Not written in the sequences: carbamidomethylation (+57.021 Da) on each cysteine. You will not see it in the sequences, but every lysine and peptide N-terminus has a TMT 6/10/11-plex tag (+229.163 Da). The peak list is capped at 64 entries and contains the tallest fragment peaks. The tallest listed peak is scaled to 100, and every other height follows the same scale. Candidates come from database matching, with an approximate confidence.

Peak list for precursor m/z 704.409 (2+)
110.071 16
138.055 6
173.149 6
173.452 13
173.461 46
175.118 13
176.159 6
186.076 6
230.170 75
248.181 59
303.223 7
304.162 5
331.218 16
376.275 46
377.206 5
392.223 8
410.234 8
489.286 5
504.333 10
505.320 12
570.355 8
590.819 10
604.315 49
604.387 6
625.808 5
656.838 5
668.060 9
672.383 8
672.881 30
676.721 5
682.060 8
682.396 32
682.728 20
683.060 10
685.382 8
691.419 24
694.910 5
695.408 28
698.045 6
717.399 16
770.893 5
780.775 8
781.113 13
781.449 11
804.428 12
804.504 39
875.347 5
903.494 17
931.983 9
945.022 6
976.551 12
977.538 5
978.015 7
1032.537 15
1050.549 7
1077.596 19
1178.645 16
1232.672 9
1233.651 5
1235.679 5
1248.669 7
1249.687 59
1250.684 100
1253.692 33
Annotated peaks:
ion	m/z
y(1) +K	376.275
y(2) +E	505.320
y(3) +V	604.387
y(4) +S	691.419
y(5) +I	804.504
y(7) +GD	976.551
y(8) +T	1077.596
b(1) +T	331.218
b(3) +TG	489.286
b(4) +D	604.315
b(5) +I	717.399
b(6) +S	804.428
b(7) +V	903.494
b(8) +E	1032.537
a(1)	303.223
precursor-18^2+	695.408
tag ion	230.170
Sequences that fit:
1. TTGDISVEK (prob. 99%)
Explained intensity: 37% | Backbone bonds with an ion: 8 of 8 | Protein: Serine/threonine-protein kinase N1 (PKN1, Q16512) | Species: Homo sapiens | Neutral mass: 1406.803 Da | Order taken from the database: none

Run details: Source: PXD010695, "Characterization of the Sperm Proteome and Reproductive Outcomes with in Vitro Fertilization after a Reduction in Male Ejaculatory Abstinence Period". The sample was prepared from Homo sapiens. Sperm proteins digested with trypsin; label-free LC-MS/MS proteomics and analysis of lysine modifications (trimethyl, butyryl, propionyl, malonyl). Sample conditions: material: sperm from semen; clinical group: normal. Digestion enzyme: trypsin. The fragmentation method was HCD, and the measurements were made on Orbitrap Fusion.